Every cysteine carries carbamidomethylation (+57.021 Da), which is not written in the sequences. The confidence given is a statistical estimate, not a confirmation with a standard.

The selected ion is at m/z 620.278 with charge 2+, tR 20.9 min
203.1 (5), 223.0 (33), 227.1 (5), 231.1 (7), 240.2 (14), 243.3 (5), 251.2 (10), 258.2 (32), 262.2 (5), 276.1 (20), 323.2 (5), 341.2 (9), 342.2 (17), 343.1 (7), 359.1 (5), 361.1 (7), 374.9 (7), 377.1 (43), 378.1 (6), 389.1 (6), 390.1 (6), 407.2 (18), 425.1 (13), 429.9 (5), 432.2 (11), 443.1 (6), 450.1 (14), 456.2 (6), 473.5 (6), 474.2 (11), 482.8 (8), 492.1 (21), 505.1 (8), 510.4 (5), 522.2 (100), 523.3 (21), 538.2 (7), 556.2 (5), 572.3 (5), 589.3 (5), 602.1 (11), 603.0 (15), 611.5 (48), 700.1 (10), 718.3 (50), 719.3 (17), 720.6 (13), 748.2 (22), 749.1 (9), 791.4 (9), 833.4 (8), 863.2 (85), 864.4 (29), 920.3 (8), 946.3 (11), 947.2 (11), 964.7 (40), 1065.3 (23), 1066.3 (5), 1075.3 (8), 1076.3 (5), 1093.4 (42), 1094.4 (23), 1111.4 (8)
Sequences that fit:
1. SYRDPEDTEK, confident, 99%
Mods: none | Monoisotopic mass: 1238.5415 Da | From protein: Threonine--tRNA ligase 1 (thrS, P18255) | Measured neutral mass: 1238.541 Da
Assignments: 276.1: y2 +EK | 377.1: y3 +T | 492.1: y4 +D | 718.3: y6 +PE | 251.2: b2 +SY | 407.2: b3 +R | 522.2: b4 +D | 748.2: b6 +PE | 863.2: b7 +D | 432.2: b7++ | 482.8: b8++ +T | 1093.4: b9 +E | 359.1: y3-H2O | 474.2: y4-H2O | 389.1: b3-H2O | 505.1: b4-NH3 | 946.3: b8-H2O | 947.2: b8-NH3 | 1075.3: b9-H2O | 223.0: a2 | 611.5: precursor-H2O++ | 378.1: y3 isotope | 523.3: b4 isotope | 719.3: y6 isotope | 749.1: b6 isotope | 864.4: b7 isotope | 1094.4: b9 isotope

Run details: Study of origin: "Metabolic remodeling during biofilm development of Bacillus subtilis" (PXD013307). The specimen is from Bacillus subtilis subsp. subtilis NCIB 3610 = ATCC 6051 = DSM 10. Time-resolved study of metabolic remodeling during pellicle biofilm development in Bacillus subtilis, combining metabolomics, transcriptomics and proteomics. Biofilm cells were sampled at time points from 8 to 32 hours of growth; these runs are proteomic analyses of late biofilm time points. Sample conditions: strain: NCIB 3610; material: pellicle biofilm cells; time: 28 h. Protease for the digest: trypsin. Fragmentation type: HCD. Fragment m/z values are accurate only to about 0.5.